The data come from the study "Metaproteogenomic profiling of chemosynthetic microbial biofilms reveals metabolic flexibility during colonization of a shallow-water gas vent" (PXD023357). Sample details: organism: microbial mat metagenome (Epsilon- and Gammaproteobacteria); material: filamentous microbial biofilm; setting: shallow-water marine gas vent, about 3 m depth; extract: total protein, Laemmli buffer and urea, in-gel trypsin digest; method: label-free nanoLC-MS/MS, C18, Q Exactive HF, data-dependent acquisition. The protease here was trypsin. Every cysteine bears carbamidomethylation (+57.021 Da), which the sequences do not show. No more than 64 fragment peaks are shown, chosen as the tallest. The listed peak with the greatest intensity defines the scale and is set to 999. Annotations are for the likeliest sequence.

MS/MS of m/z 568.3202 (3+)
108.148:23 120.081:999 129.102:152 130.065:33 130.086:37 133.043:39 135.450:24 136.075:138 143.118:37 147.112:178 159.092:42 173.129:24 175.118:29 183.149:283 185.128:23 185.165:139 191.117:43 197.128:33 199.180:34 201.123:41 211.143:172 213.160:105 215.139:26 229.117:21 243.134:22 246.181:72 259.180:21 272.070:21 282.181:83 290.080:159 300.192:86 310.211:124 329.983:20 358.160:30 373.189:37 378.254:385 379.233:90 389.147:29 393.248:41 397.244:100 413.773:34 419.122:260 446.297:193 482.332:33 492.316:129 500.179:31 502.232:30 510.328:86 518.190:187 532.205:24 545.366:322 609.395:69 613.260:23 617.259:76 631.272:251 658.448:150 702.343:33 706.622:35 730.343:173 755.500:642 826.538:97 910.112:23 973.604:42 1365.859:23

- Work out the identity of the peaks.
  120.081 imm. F; 129.102 y1-H2O; 130.086 y1-NH3; 133.043 imm. C(cam); 147.112 y1; 173.129 internal SL-CO; 183.149 internal PI-CO; 185.165 a2; 201.123 internal SL; 211.143 internal PI; 213.160 b2; 215.139 y4-NH3^2; 229.117 internal EV; 246.181 y2; 272.070 internal CE-H2O; 282.181 internal API; 290.080 internal CE; 300.192 internal IVS; 310.211 internal PIV; 358.160 internal EEV; 373.189 b3; 378.254 y7^2; 389.147 internal VCE; 397.244 internal PIVS; 413.773 y8^2; 419.122 internal CEE; 446.297 y4; 502.232 b4; 510.328 internal PIVSL; 518.190 internal VCEE; 545.366 y5; 609.395 internal PIVSLV; 613.260 b5-H2O; 631.272 b5; 658.448 y6; 702.343 a6; 730.343 b6; 755.500 y7; 826.538 y8; 973.604 y9

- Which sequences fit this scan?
  IVCEEVFAPIVSLVK - 0.99

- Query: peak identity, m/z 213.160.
  m/z 213.160 is labelled b2, which refers to the first 2 residues (IV), charge 1+.

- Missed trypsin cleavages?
  Zero.

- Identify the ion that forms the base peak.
  m/z 120.081 is assigned as imm. F, that is, the immonium ion of phenylalanine.